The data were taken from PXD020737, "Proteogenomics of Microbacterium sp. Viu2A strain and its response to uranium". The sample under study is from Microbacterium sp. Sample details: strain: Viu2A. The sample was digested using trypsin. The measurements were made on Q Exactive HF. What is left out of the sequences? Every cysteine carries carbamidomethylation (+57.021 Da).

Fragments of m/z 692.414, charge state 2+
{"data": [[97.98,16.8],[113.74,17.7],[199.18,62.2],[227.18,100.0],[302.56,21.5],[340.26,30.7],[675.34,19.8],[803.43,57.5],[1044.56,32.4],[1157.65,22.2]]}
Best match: LLLLQKEQEAAK (90%)
Modified residues: none
Molecular formula: C62H110N16O19
Monoisotopic mass: 1382.8133 Da
Explained intensity: 85%
Cleavages seen: 4 of 11
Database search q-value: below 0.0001
What each peak is: 199.18 a2 | 227.18 b2 | 340.26 b3 | 675.34 y6 | 803.43 y7 | 1044.56 y9 | 1157.65 y10